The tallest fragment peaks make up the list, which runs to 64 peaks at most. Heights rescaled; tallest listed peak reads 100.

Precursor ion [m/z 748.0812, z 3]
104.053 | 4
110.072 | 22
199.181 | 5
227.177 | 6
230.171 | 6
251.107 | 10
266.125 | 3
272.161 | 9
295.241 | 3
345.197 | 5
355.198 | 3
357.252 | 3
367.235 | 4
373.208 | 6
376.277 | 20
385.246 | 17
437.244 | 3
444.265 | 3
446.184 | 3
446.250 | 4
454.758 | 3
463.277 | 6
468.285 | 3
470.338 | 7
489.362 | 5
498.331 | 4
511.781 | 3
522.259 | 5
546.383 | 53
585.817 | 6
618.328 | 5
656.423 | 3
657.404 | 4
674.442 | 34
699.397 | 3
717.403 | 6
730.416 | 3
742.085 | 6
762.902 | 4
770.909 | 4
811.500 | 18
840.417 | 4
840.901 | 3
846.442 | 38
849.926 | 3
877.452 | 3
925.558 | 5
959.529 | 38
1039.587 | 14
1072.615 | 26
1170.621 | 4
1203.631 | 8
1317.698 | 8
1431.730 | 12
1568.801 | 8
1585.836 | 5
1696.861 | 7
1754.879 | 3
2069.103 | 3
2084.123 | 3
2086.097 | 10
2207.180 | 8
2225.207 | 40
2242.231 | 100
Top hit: (+229.16)-DVSSVELLMNNHQGIK(+229.16) (confidence 99%)
Precursor error: +1.1 ppm
Intensity explained: 72%
Bonds covered: 14 of 15
Protein: Spectrin beta chain, non-erythrocytic 1 (Sptbn1, Q62261)
Position in protein: 1942-1957
Protein's organism: Mus musculus
Measured neutral mass: 2241.222 Da
Residues whose order the peaks leave open: none
Peak identities:
- 104.053: imm M
- 110.072: imm H
- 199.181: int. LL-CO
- 227.177: int. LL
- 230.171: whole tag
- 266.125: int. HQ
- 345.197: b1
- 373.208: int. VSSV
- 376.277: y1
- 444.265: b2
- 454.758: y6-NH3++
- 463.277: y6++
- 489.362: y2
- 511.781: y7-NH3++
- 546.383: y3
- 585.817: y8++
- 618.328: b4
- 674.442: y4
- 699.397: b5-H2O
- 717.403: b5
- 742.085: precursor-H2O+++
- 811.500: y5
- 840.417: b13-NH3++
- 846.442: b6
- 877.452: b14++
- 959.529: b7
- 1039.587: y7
- 1072.615: b8
- 1170.621: y8
- 1317.698: b10
- 1431.730: b11
- 1568.801: b12
- 1696.861: b13
- 2242.231: precursor

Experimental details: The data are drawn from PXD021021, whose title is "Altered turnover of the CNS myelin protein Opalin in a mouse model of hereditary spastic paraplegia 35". The sample was obtained from Mus musculus. The study asks how loss of fatty acid 2-hydroxylase (FA2H), the cause of spastic paraplegia 35, changes the protein make-up of central nervous system myelin. Brain myelin from wild-type and FA2H knockout mice aged 6, 13 and 17 months was compared by TMT-labelled quantitative proteomics. Myelin purified from brain by sucrose gradient; acetone precipitation, DTT reduction, acrylamide alkylation, trypsin digestion, TMTsixplex labelling, OFFGEL fractionation (12 fractions), StageTip desalting; Easy-nLC C18 60 min gradient, Orbitrap Velos HCD top10. Sample details: material: brain myelin; mixed conditions: wild type and FA2H knockout at 6, 13 and 17 months. The protease here was trypsin. Data acquired on LTQ Orbitrap Velos. Fragments with a clear isotope pattern were recalculated as singly charged ions.